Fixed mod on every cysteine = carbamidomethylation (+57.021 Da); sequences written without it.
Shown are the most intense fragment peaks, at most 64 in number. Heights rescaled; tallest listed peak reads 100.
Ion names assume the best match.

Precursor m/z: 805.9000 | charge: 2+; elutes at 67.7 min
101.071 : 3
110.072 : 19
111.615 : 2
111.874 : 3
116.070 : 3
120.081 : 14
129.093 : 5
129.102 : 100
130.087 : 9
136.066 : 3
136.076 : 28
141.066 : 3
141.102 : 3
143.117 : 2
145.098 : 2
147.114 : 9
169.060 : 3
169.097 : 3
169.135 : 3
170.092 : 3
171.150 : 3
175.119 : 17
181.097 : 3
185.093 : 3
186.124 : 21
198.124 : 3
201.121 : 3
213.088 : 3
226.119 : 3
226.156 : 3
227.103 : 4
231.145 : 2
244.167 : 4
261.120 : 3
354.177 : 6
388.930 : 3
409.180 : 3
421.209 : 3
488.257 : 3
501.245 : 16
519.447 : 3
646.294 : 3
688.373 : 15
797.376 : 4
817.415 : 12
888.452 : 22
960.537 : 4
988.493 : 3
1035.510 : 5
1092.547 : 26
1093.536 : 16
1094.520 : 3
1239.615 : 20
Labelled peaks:
mz,ion
175.12,y1
488.26,y4
688.37,y6
817.42,y7
888.45,y8
1092.55,y10
1239.62,y11
169.06,b2-H2O
354.18,b4-H2O
501.25,b5-H2O
646.29,b13-NH3++
101.07,imm. Q
120.08,imm. F
Candidate sequences:
* EGGKFGFAESIANQR - 99%
PTMs: none | Formula: C70H107N21O23 | Precursor mass error: +0.4 ppm | Bond coverage: 7 of 14 | Protein's organism: Homo sapiens | Measured neutral mass: 1609.785 Da | Residues whose order the peaks leave open: E1-K4, G6-F7, S10-I11, A12-Q14

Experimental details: The sample was sourced from Homo sapiens. Sample details: material: primary fibroblasts; treatment: untreated control; extract: nuclear protein fraction; method: LC-MS/MS Q Exactive, data-dependent, label-free. The proteins were cleaved with trypsin. Fragmentation: HCD.